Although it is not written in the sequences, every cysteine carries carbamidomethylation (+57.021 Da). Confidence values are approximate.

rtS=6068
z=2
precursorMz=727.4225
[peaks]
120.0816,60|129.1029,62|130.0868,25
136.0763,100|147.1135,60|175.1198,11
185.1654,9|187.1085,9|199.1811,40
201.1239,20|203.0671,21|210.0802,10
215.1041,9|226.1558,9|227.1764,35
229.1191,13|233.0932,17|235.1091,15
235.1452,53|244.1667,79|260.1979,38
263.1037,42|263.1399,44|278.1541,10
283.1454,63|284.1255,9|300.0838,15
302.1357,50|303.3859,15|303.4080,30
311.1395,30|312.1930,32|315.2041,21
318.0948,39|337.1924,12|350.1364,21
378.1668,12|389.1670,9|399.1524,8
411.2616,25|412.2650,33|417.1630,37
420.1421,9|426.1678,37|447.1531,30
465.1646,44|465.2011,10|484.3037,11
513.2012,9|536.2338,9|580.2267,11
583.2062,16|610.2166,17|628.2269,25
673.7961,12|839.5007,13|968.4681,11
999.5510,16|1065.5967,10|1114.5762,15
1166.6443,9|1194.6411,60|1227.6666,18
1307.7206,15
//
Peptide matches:
1. LLIDVREPEELK: high
Calculated monoisotopic mass: 1452.8188 Da
Share of listed intensity explained: 25%
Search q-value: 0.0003
Order taken from the database: V5-E7, P8-E9
Annotation: y1 at 147.1135, y2 at 260.1979, y8 at 999.5510, y9 at 1114.5762, y10 at 1227.6666, b2 at 227.1764, b7 at 839.5007, b9 at 1065.5967, b10 at 1194.6411, b11 at 1307.7206, y1-H2O at 129.1029, y1-NH3 at 130.0868, a2 at 199.1811, a10 at 1166.6443

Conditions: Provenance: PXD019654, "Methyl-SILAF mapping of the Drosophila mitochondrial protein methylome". Sample from Drosophila melanogaster. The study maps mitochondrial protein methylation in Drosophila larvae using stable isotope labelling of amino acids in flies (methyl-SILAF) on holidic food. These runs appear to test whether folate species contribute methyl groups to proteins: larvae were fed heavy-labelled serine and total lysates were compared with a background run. Digest: trypsin. MS/MS fragmentation: HCD.